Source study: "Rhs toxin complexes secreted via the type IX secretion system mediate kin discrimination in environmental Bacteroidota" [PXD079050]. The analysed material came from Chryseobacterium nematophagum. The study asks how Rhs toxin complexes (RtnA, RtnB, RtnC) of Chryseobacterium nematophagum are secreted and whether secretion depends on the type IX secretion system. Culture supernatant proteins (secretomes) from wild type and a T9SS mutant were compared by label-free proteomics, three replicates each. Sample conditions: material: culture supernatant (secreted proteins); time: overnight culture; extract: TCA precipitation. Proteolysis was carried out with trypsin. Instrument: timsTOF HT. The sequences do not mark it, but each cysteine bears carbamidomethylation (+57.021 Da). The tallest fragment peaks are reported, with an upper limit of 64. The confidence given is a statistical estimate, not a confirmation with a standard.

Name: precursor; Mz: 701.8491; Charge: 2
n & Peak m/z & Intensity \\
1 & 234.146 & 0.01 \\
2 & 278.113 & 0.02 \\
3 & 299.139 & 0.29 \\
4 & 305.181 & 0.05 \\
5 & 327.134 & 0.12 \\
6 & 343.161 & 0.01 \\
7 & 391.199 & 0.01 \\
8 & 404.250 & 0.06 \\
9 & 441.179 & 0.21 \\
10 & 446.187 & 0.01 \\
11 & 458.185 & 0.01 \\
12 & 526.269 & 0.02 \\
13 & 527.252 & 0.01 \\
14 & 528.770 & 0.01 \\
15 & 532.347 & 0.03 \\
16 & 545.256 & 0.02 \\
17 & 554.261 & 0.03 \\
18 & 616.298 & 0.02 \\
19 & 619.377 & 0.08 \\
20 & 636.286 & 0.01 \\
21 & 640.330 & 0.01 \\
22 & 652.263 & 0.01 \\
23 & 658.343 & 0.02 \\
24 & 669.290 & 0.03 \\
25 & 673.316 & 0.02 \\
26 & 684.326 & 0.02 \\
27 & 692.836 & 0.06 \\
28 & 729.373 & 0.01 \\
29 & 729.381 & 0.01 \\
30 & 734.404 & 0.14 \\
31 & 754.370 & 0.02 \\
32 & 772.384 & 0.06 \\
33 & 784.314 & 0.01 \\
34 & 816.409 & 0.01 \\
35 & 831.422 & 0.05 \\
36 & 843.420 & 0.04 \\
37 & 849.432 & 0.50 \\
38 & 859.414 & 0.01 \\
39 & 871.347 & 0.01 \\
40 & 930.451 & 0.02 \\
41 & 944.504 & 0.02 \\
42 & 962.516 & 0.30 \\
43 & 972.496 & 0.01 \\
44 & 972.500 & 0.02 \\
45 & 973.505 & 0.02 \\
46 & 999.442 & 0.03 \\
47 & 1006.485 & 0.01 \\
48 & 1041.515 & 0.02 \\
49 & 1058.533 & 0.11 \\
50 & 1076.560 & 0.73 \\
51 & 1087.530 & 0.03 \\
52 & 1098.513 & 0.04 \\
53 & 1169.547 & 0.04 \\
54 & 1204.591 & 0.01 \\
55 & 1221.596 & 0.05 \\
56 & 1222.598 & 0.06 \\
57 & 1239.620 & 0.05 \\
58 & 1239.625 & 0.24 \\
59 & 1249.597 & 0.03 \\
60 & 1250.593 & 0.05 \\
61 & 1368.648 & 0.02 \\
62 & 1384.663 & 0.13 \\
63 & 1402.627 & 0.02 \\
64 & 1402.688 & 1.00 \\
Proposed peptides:
* YYNLDDSKVASK (prob. 99%)
Modified residues: none; Monoisotopic mass: 1401.6776 Da; Precursor error: +4.3 ppm; Backbone bonds with an ion: 10 of 11
Ions assigned:
  234.146 y2
  305.181 y3
  404.250 y4
  532.347 y5
  619.377 y6
  734.404 y7
  849.432 y8
  962.516 y9
  1076.560 y10
  1239.620 y11
  327.134 b2
  441.179 b3
  554.261 b4
  669.290 b5
  784.314 b6
  871.347 b7
  999.442 b8
  1098.513 b9
  1169.547 b10
  831.422 y8-H2O
  944.504 y9-H2O
  1222.598 y11-NH3
  652.263 b5-NH3
  299.139 a2
  526.269 a4
  692.836 precursor-H2O²⁺
  1402.688 precursor
  278.113 internal YN
  343.161 internal NLD
  391.199 internal YNL
  446.187 internal DDSK
  458.185 internal NLDD